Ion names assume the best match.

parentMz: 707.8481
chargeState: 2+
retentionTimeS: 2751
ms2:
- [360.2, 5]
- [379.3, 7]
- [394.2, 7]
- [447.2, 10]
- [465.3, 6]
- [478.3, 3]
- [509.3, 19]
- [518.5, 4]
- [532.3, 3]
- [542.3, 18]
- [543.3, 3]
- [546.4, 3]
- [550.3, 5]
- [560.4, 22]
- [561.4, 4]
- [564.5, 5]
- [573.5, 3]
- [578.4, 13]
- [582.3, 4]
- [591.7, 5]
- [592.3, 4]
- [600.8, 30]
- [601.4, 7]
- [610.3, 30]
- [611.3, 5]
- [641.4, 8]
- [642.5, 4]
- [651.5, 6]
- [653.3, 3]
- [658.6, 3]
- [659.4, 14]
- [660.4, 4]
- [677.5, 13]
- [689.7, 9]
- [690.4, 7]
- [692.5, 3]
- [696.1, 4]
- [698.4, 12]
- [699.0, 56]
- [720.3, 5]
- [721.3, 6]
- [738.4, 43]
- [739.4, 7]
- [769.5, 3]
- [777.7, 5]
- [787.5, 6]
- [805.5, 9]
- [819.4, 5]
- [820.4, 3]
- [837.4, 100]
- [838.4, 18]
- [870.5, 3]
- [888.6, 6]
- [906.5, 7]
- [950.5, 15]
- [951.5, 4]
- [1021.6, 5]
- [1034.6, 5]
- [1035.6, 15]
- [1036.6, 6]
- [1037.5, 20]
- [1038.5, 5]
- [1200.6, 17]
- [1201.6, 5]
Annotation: y3 394.2; y4 509.3; y5 610.3; y6 738.4; y7 837.4; y8 950.5; y9 1037.5; y10 1200.6; y10²⁺ 600.8; b4 465.3; b5 578.4; b6 677.5; b7 805.5; b8 906.5; b9 1021.6; y5-H2O 592.3; y6-H2O 720.3; y6-NH3 721.3; y7-H2O 819.4; b3-H2O 360.2; b4-H2O 447.2; b5-H2O 560.4; b6-H2O 659.4; b7-H2O 787.5; b8-H2O 888.6; a5 550.3; precursor-H2O²⁺ 699.0; y5+i 611.3; b6-H2O+i 660.4; y6+i 739.4; y7+i 838.4; y8+i 951.5; y9+i 1038.5; y10+i 1201.6
Peptide call: ITYSIVQTN(+0.98)C(+57.02)SK, confident
Mods: deamidation on N9 and carbamidomethylation on C10 | Precursor error: +0.5 ppm | Matched intensity: 76% | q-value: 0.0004 | Species: Homo sapiens

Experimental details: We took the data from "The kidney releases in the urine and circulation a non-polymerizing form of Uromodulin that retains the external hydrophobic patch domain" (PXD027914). Organism: Homo sapiens. Sample conditions: method: Orbitrap Fusion Lumos, trypsin digest, CID. Digest: trypsin. For these spectra the fragmentation method was CID. The fragment scans are low resolution (about ±0.5 m/z).